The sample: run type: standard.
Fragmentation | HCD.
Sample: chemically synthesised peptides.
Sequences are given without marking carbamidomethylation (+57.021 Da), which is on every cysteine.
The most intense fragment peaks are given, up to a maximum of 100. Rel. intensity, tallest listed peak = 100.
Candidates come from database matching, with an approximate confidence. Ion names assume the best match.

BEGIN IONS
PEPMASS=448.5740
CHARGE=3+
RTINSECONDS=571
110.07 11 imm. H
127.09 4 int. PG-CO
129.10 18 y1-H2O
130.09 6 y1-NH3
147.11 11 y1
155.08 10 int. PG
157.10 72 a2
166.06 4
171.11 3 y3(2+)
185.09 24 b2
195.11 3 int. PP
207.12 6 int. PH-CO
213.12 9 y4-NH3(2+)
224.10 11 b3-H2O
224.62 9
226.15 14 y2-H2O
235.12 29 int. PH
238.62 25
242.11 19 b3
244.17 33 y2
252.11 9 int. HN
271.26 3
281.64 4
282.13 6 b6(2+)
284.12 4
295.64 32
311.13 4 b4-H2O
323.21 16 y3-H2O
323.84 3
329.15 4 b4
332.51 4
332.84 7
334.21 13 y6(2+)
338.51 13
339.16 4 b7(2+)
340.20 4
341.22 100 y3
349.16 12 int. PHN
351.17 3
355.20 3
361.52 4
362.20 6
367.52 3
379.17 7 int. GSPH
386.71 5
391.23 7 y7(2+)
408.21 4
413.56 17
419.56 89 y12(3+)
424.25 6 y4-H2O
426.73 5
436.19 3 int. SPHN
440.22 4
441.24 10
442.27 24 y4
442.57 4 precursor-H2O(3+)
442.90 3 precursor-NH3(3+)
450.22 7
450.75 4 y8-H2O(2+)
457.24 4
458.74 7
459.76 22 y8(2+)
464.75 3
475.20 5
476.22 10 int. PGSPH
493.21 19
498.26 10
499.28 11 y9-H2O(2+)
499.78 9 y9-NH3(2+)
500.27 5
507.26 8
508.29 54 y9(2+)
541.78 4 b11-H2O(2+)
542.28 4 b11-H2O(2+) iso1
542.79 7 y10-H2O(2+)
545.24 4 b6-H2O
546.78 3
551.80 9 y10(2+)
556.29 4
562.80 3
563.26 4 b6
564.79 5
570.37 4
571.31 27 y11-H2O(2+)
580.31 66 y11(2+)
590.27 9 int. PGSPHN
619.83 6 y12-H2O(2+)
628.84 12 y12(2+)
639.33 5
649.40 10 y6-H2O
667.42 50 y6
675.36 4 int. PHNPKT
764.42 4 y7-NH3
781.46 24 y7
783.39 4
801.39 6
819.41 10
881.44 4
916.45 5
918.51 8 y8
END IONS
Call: SPGSPHNPKTPPK (0.99)
Calculated mass: 1342.6993 Da
Cleavages seen: 11 of 12
Residues the ladder does not order: P8-K9